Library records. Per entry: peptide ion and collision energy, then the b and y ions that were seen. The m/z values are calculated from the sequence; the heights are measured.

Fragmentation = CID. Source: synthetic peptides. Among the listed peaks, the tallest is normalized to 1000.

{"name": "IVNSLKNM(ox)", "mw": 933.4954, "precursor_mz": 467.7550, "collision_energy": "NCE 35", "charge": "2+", "ms2": [[166.053, 10, "y1"], [213.160, 340, "b2"], [280.096, 100, "y2"], [327.203, 100, "b3"], [328.211, 10, "b6(2+)"], [361.679, 60, "y6(2+)"], [385.232, 30, "b7(2+)"], [408.191, 220, "y3"], [411.213, 930, "y7(2+)"], [414.235, 90, "b4"], [521.275, 120, "y4"], [527.319, 100, "b5"], [608.307, 170, "y5"], [655.414, 40, "b6"], [722.350, 1000, "y6"], [769.457, 40, "b7"], [821.419, 30, "y7"]]}

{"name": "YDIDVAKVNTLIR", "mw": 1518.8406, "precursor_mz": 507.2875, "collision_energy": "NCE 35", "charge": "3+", "ms2": [[251.671, 101, "y4(2+)"], [279.098, 273, "b2"], [288.203, 20, "y2"], [392.182, 81, "b3"], [401.287, 30, "y3"], [422.274, 81, "y7(2+)"], [452.742, 20, "b8(2+)"], [457.793, 394, "y8(2+)"], [560.288, 20, "b10(2+)"], [564.840, 636, "y10(2+)"], [606.277, 61, "b5"], [616.378, 71, "y5"], [621.382, 1000, "y11(2+)"], [677.314, 30, "b6"], [678.896, 323, "y12(2+)"], [715.446, 71, "y6"], [843.541, 10, "y7"]]}

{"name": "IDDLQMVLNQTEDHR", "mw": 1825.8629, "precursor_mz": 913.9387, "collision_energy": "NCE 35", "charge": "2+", "ms2": [[312.178, 240, "y2"], [344.145, 120, "b3"], [427.205, 100, "y3"], [457.229, 40, "b4"], [556.247, 100, "y4"], [585.288, 100, "b5"], [621.798, 30, "y10(2+)"], [657.295, 230, "y5"], [685.828, 50, "y11(2+)"], [716.328, 120, "b6"], [742.370, 300, "y12(2+)"], [785.354, 210, "y6"], [799.883, 570, "y13(2+)"], [815.397, 220, "b7"], [826.883, 20, "b14(2+)"], [857.397, 80, "y14(2+)"], [899.397, 640, "y7"], [928.481, 70, "b8"], [1012.481, 1000, "y8"], [1042.524, 40, "b9"], [1111.549, 530, "y9"], [1170.582, 80, "b10"], [1242.590, 490, "y10"], [1271.630, 40, "b11"], [1370.648, 120, "y11"], [1400.673, 30, "b12"], [1515.700, 60, "b13"], [1652.758, 100, "b14"]]}

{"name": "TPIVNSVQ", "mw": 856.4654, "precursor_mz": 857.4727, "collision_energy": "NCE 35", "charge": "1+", "ms2": [[312.192, 77, "b3"], [333.177, 31, "y3"], [411.260, 215, "b4"], [447.220, 138, "y4"], [525.303, 308, "b5"], [546.288, 231, "y5"], [612.335, 323, "b6"], [659.372, 46, "y6"], [711.404, 1000, "b7"], [756.425, 31, "y7"]]}

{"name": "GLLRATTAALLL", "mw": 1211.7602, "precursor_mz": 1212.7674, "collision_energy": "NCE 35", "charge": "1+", "ms2": [[440.298, 182, "b4"], [511.335, 68, "b5"], [612.383, 68, "b6"], [713.430, 68, "b7"], [784.468, 136, "b8"], [855.505, 159, "b9"], [929.578, 91, "y9"], [968.589, 432, "b10"], [1042.662, 91, "y10"], [1081.673, 1000, "b11"]]}

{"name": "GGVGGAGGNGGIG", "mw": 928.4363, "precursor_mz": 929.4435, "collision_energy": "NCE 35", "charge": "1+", "ms2": [[399.199, 32, "b6"], [456.220, 111, "b7"], [474.231, 63, "y6"], [513.242, 79, "b8"], [531.252, 286, "y7"], [602.289, 111, "y8"], [627.284, 175, "b9"], [659.311, 190, "y9"], [684.306, 111, "b10"], [716.332, 667, "y10"], [741.327, 143, "b11"], [815.401, 190, "y11"], [854.411, 1000, "b12"], [872.422, 32, "y12"]]}

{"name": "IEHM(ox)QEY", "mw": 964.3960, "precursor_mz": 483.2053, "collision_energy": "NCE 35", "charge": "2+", "ms2": [[182.081, 530, "y1"], [243.134, 60, "b2"], [311.124, 90, "y2"], [328.147, 60, "b5(2+)"], [362.142, 40, "y5(2+)"], [380.193, 80, "b3"], [392.668, 870, "b6(2+)"], [439.182, 140, "y3"], [527.228, 70, "b4"], [586.218, 50, "y4"], [655.287, 340, "b5"], [723.277, 90, "y5"], [784.329, 1000, "b6"], [852.319, 20, "y6"]]}

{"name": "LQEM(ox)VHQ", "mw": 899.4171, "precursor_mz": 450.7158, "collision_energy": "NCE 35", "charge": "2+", "ms2": [[147.076, 30, "y1"], [242.150, 360, "b2"], [284.135, 80, "y2"], [371.193, 60, "b3"], [377.681, 40, "b6(2+)"], [383.204, 90, "y3"], [394.174, 200, "y6(2+)"], [518.228, 20, "b4"], [530.239, 80, "y4"], [617.296, 50, "b5"], [659.282, 1000, "y5"], [754.355, 100, "b6"], [787.340, 30, "y6"]]}

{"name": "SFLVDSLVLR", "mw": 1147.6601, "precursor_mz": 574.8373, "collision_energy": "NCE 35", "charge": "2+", "ms2": [[175.119, 50, "y1"], [235.108, 400, "b2"], [288.203, 210, "y2"], [348.192, 540, "b3"], [387.271, 290, "y3"], [401.245, 20, "y7(2+)"], [447.260, 410, "b4"], [457.787, 240, "y8(2+)"], [500.355, 110, "y4"], [531.321, 80, "y9(2+)"], [562.287, 140, "b5"], [587.388, 210, "y5"], [649.319, 50, "b6"], [702.414, 1000, "y6"], [762.403, 140, "b7"], [801.483, 830, "y7"], [861.472, 150, "b8"], [914.567, 720, "y8"], [974.556, 100, "b9"]]}

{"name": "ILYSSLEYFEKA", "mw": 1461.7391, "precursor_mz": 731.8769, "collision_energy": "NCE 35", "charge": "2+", "ms2": [[218.150, 53, "y2"], [227.175, 132, "b2"], [347.193, 53, "y3"], [390.239, 184, "b3"], [477.271, 79, "b4"], [494.261, 290, "y4"], [537.261, 53, "y9(2+)"], [564.303, 132, "b5"], [618.793, 526, "y10(2+)"], [657.324, 553, "y5"], [675.335, 263, "y11(2+)"], [677.387, 237, "b6"], [687.353, 579, "b11(2+)"], [786.367, 421, "y6"], [806.429, 263, "b7"], [899.451, 290, "y7"], [969.493, 368, "b8"], [986.483, 342, "y8"], [1073.515, 474, "y9"], [1116.561, 132, "b9"], [1236.578, 1000, "y10"], [1245.604, 631, "b10"], [1349.662, 53, "y11"]]}

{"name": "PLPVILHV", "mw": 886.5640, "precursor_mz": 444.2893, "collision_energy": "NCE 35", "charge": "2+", "ms2": [[211.144, 330, "b2"], [255.145, 20, "y2"], [339.221, 300, "y6(2+)"], [368.229, 20, "y3"], [385.750, 70, "b7(2+)"], [395.763, 20, "y7(2+)"], [407.265, 10, "b4"], [481.313, 20, "y4"], [580.382, 10, "y5"], [633.433, 10, "b6"], [677.434, 1000, "y6"]]}

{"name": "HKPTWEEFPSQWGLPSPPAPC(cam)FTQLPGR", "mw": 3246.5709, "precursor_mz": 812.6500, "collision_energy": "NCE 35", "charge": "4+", "ms2": [[329.193, 90, "y3"], [442.277, 80, "y4"], [528.251, 20, "b8(2+)"], [538.271, 660, "y9(2+)"], [570.336, 50, "y5"], [575.279, 10, "b14(3+)"], [622.316, 10, "y11(2+)"], [636.641, 20, "b16(3+)"], [668.992, 50, "b17(3+)"], [670.843, 100, "y12(2+)"], [671.383, 210, "y6"], [684.323, 40, "b11(2+)"], [701.343, 50, "b18(3+)"], [714.359, 20, "y13(2+)"], [725.022, 60, "b19(3+)"], [757.372, 40, "b20(3+)"], [762.885, 100, "y14(2+)"], [777.362, 80, "b12(2+)"], [779.383, 20, "b6"], [818.452, 40, "y7"], [819.427, 40, "y15(2+)"], [859.739, 70, "b22(3+)"], [862.415, 300, "b14(2+)"], [893.421, 80, "b23(3+)"], [908.426, 20, "b7"], [910.941, 10, "b15(2+)"], [936.108, 70, "b24(3+)"], [940.977, 20, "y17(2+)"], [954.457, 270, "b16(2+)"], [973.802, 200, "b25(3+)"], [978.483, 40, "y8"], [1002.984, 20, "b17(2+)"], [1005.007, 20, "y18(2+)"], [1006.153, 20, "b26(3+)"], [1025.160, 20, "b27(3+)"], [1037.511, 10, "y27(3+)"], [1048.523, 20, "y19(2+)"], [1051.510, 10, "b18(2+)"], [1055.495, 30, "b8"], [1075.535, 100, "y9"], [1087.029, 1000, "b19(2+)"], [1097.049, 20, "y20(2+)"], [1146.572, 10, "y10"], [1170.583, 20, "y21(2+)"], [1215.570, 30, "b21(2+)"], [1243.625, 10, "y11"], [1403.658, 20, "b24(2+)"]]}